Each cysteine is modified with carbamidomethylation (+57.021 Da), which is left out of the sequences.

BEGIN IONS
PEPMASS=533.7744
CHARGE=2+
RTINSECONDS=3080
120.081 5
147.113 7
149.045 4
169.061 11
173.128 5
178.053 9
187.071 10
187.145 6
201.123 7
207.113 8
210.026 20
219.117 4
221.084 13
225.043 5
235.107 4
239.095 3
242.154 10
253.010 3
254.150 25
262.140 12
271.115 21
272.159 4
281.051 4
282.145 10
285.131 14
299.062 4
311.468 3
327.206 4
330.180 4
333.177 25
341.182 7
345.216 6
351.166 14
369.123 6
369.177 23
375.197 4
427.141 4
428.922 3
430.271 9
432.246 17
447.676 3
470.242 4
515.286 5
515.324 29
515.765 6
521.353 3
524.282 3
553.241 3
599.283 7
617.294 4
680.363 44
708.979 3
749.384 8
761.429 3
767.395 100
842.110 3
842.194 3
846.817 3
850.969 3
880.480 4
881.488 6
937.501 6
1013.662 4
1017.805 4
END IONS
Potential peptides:
  EGISFTVADK | almost certain, 99%
Molecular formula: C47H75N11O17; Share of listed intensity explained: 52%; Cleavages seen: 8 of 9; Protein: Citramalate synthase (cbdbA803, A0A916KMD2); Protein positions: 17-26; Species: Dehalococcoides mccartyi; Order not shown by the fragments: F5-T6
Annotation: imm(F) at 120.081; y1 at 147.113; b2-H2O at 169.061; internal IS-CO at 173.128; b2 at 187.071; internal IS at 201.123; internal SF-CO at 207.113; internal SF at 235.107; y2 at 262.140; a3 at 272.159; b3-H2O at 282.145; y3 at 333.177; b4-H2O at 369.177; y7-H2O²⁺ at 375.197; y4 at 432.246; y5-H2O at 515.286; b6-H2O at 617.294; y6 at 680.363; y7-H2O at 749.384; y7 at 767.395; y8 at 880.480; y9 at 937.501

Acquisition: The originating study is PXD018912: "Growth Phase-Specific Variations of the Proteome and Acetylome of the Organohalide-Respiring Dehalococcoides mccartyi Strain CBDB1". Origin (species): Dehalococcoides mccartyi CBDB1. The study examines how the proteome and the lysine acetylome of the organohalide-respiring bacterium Dehalococcoides mccartyi strain CBDB1 change across growth phases when it grows on 1,2,3-trichlorobenzene. Triplicate cultures were harvested in exponential and stationary phase. A second experiment also covered the inoculum and a control culture without electron acceptor, alongside transcript quantification of reductive dehalogenase genes. Recorded for this sample: strain: CBDB1; material: cells; medium: carbonate-buffered synthetic medium with acetate, hydrogen and 1,2,3-trichlorobenzene. Digestion: trypsin.